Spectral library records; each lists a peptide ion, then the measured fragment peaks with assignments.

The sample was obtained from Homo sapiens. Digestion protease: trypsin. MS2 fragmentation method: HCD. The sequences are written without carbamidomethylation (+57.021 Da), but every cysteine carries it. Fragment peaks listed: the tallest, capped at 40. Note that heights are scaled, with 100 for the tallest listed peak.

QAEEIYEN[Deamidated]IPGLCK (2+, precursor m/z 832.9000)
136.076 3 imm. Y
147.113 3 y1
155.082 8 PG internal
172.109 3 a2
182.093 4 b2-H2O
183.077 7 b2-NH3
200.104 7 b2
241.083 9 EE-H2O internal
259.093 12 EE internal
308.129 18
311.137 4 b3-H2O
312.121 10 b3-NH3
330.130 3 AEE internal
372.176 3 EEI internal
376.152 12
429.182 4
440.180 10 b4-H2O
441.163 24 b4-NH3
447.192 3
458.190 8 b4
478.235 7
526.255 4
553.267 7 b5-H2O
554.250 16 b5-NH3
557.279 7 y5-NH3
571.278 3 b5
575.288 100
688.371 4
717.322 8 b6-NH3
802.420 13 y7
823.892 14 prec-H2O^2
931.455 19 y8
959.412 3
1072.496 7
1073.485 16 b9-H2O
1094.522 44 y9
1207.611 10 y10
1336.644 6 y11
1337.652 6 y11 isotope
1465.704 3 y12
How sure: high